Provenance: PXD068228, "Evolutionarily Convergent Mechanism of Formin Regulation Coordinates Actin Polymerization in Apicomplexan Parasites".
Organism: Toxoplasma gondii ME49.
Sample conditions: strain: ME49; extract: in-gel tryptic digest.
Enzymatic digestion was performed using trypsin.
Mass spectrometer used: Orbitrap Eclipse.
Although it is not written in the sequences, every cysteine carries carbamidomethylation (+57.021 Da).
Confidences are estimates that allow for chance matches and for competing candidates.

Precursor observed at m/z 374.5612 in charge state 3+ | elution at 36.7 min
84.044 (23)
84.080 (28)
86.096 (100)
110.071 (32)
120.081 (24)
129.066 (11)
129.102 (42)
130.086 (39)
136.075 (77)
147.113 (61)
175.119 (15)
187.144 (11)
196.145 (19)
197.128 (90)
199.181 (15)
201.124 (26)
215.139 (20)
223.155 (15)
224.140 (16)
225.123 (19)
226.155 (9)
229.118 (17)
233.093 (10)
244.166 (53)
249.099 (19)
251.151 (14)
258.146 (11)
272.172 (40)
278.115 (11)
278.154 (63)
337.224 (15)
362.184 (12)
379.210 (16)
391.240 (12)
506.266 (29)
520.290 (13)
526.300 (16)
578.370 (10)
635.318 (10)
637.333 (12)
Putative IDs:
1) QLLLQHIEK	90%
PTMs: none | Monoisotopic mass: 1120.6604 Da | Precursor error: +1.2 ppm | Share of listed intensity explained: 41% | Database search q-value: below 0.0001 | From protein: DEAD/DEAH box helicase domain-containing protein (TGME49_309570, A0A125YHN4) | Residues: 521-529 | Taxon: Toxoplasma gondii | Neutral mass: 1120.662 Da | Order not fixed by the main ion series: Q1-Q5, H6-E8
Annotated peaks:
y1: 147.113
y4: 526.300
y1-H2O: 129.102
y1-NH3: 130.086
y2-H2O: 258.146
y5-NH3: 637.333
b2-H2O: 224.140
b2-NH3: 225.123
b3-H2O: 337.224
b5-H2O: 578.370
internal LQH: 379.210
Imm-E-H2O: 84.044
Imm-K-NH3: 84.080
Imm-L/I: 86.096
Imm-H: 110.071